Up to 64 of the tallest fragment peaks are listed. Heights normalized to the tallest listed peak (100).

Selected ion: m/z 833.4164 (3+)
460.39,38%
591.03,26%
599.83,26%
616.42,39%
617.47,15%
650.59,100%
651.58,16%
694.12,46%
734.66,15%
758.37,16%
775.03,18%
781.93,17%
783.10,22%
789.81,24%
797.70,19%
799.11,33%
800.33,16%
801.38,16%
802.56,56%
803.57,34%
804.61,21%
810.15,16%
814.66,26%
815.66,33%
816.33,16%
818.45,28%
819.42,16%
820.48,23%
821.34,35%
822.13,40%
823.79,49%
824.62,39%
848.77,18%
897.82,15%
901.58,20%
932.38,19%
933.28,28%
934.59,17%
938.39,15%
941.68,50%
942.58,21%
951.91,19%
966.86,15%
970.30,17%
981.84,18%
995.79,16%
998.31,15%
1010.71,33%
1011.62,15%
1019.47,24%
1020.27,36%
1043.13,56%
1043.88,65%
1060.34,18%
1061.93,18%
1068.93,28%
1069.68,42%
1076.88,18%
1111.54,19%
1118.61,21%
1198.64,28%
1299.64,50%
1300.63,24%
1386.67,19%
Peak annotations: 460.39 -> y3 +VWR, 616.42 -> y5 +GV, 802.56 -> y6 +W, 901.58 -> y7 +V, 1299.64 -> y11, 650.59 -> y11^2, 1386.67 -> y12 +S, 694.12 -> y12^2, 758.37 -> y13^2 +Q, 938.39 -> y16^2 +TIF, 1111.54 -> b10, 1198.64 -> b11 +S, 599.83 -> b11^2, 734.66 -> b14^2 +PGD, 799.11 -> b15^2 +E, 848.77 -> b16^2 +V, 941.68 -> b17^2 +W, 970.30 -> b18^2 +G, 1019.47 -> b19^2 +V, 1068.93 -> b20^2 +V, 818.45 -> b8-18, 591.03 -> b11-18^2, 1010.71 -> b19-18^2, 617.47 -> y5 13C, 803.57 -> y6 13C, 819.42 -> b8-18 13C, 1300.63 -> y11 13C
Sequence: WHGGIATIFQSPGDEVWGVVWR selected as M+1 0.90
Modified residues: none; Chemical formula: C118H165N31O30; Intensity explained: 48%; From protein: Gamma-glutamylcyclotransferase (Ggct, Q9D7X8); Species: Mus musculus; Order not fixed by the main ion series: W1-A6, T7-F9, P12-D14, W21-R22

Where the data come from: The sample analysed here came from Mus musculus. Protein cleavage by trypsin. For these measurements the instrument was LTQ Orbitrap and fragmentation was done by CID. Low-resolution MS/MS; allow 0.5 m/z on fragment masses.